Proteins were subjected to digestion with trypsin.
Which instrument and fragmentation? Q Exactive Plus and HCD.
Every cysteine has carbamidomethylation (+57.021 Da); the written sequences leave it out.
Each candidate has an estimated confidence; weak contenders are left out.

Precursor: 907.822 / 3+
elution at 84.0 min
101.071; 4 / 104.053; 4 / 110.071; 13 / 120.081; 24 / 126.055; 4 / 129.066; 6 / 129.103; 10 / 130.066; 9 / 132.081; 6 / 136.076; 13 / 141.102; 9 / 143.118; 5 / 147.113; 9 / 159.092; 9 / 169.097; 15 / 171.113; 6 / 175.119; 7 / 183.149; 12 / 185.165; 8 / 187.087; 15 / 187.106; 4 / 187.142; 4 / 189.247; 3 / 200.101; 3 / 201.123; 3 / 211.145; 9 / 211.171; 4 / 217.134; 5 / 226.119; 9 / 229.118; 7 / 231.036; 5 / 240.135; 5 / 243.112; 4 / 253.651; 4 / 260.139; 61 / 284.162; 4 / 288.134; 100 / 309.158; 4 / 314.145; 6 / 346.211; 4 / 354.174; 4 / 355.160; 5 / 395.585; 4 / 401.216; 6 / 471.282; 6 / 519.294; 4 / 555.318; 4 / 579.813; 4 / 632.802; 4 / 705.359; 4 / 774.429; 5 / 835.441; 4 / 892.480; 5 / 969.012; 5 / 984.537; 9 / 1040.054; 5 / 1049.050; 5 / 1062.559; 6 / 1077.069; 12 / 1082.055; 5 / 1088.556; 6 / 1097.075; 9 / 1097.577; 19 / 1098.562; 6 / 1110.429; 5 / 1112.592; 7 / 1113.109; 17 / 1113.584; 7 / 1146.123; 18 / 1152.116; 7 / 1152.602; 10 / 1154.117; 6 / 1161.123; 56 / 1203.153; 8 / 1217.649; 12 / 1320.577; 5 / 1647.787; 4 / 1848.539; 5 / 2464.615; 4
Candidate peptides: no peptide assigned
Neutral mass: 2720.444 Da